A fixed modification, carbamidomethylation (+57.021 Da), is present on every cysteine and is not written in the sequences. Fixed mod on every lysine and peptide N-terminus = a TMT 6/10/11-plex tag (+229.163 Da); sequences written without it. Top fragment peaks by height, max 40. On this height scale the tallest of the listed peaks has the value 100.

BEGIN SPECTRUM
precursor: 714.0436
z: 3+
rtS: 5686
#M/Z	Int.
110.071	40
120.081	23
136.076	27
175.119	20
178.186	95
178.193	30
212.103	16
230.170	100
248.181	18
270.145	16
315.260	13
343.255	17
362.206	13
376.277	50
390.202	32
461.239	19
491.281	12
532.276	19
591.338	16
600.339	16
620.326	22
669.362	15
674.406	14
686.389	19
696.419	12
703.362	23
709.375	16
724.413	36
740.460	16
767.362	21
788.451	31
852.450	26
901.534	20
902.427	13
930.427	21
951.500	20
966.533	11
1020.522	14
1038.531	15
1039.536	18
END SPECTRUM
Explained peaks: 376.277 [y1]; 709.375 [y3]; 951.500 [y5]; 1038.531 [y6]; 591.338 [b3]; 852.450 [b5]; 1020.522 [y6-H2O]; 674.406 [b4-CH4SO]; 788.451 [b5-CH4SO]; 901.534 [b6-CH4SO]; 110.071 [Imm-H]; 120.081 [Imm-F]; 230.170 [cleaved tag]; 1039.536 [y6 isotope]
Assignment: TM(+15.99)LFNIHSLEW(+31.99)DK (90%)
Modified residues: oxidation on M2 and dioxidation on W11
Bond coverage: 6 of 12
Observed mass: 2139.109 Da
Order taken from the database: T1-L3, F4-N5, I6-H7, L9-E10, W11-D12

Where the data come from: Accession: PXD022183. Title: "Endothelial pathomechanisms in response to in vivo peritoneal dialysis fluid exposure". Taxonomy: Homo sapiens. The peptides come from proteins digested with trypsin. Instrument: Q Exactive (fragmentation by HCD).